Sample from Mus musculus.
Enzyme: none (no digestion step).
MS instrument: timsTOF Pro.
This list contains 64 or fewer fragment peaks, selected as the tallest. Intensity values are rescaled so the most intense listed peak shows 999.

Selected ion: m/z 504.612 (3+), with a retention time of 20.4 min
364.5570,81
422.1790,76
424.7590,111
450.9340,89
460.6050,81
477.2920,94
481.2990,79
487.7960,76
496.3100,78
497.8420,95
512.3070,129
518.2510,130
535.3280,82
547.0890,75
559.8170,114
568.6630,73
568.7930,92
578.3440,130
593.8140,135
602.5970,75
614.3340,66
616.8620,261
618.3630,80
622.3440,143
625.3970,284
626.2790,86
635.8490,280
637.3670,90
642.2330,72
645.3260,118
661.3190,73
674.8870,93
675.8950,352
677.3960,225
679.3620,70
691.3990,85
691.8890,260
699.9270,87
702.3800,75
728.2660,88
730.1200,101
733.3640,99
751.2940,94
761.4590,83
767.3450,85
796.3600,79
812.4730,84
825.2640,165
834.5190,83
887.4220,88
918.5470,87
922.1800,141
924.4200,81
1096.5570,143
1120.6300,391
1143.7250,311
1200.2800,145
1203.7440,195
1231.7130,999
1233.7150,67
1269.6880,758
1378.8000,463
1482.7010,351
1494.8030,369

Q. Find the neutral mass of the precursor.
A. Multiplying (m/z − 1.00728) by 3 gives a neutral mass of 1510.814 Da.

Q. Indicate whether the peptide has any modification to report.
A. Modified: yes (acetylation on the N-terminus).

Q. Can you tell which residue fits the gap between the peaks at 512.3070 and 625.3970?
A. The gap amounts to 113.0900; the matching residue is leucine or isoleucine (L/I) at residue mass 113.0841.

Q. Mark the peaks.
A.
y7: 887.4220
y10: 1269.6880
y11++: 691.8890
b4: 512.3070
b5: 625.3970
b9++: 559.8170
b10: 1231.7130
y5-H2O: 661.3190

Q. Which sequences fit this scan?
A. [Acetyl]-SILRIHAREIFD
P(correct): 99%

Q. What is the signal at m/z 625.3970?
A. Peak m/z 625.3970 -> b5: the first 5 residues (SILRI), charge 1+.

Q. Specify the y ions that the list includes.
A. y7, y10 and y11.